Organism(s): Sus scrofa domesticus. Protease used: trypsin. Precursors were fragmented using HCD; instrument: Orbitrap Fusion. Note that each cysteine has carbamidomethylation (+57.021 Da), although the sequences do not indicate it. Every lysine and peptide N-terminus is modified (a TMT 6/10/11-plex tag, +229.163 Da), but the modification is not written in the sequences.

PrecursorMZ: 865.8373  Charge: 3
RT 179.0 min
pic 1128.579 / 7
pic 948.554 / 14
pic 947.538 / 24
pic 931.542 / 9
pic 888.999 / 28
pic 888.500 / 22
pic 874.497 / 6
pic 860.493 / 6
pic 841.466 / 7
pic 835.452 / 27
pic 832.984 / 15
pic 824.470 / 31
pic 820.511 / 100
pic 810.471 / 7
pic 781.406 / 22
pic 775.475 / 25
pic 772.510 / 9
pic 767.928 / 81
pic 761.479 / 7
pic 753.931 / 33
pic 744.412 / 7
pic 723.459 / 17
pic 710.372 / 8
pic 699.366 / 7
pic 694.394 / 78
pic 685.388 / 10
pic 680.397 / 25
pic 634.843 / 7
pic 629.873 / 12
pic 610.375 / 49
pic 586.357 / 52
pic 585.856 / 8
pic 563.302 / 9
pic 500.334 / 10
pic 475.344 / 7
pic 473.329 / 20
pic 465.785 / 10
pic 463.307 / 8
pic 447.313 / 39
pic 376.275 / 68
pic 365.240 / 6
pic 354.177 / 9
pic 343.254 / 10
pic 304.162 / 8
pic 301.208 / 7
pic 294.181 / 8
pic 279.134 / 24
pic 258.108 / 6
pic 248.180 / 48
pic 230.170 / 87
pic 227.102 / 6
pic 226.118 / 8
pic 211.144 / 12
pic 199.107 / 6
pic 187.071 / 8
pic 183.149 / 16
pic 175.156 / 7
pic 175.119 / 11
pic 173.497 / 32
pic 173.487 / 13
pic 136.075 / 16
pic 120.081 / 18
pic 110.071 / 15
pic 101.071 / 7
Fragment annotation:
820.511: y(5)+
230.170: whole tag
767.928: b(10)++
694.394: b(9)++
376.275: y(1)+
586.357: b(7)++
610.375: y(3)+
447.313: y(2)+
824.470: b(11)++
888.999: b(12)++ isotope
888.500: b(12)++
120.081: imm. F
723.459: y(4)+
136.075: imm. Y
183.149: internal PL-CO
629.873: b(8)++
211.144: internal PL
500.334: b(5)++
685.388: b(9)-H2O++
931.542: y(6)-NH3+
187.071: internal EG
226.118: internal QP
101.071: imm. Q
Candidate sequences:
#1 GLKLEGDSEFLQPLYAK [99%]
Modifications: only the fixed ones | Formula: C112[13C]12H198N23[15N]3O33 | Measured neutral mass: 2594.490 Da | Residues the ladder does not order: G1-E5, G6-D7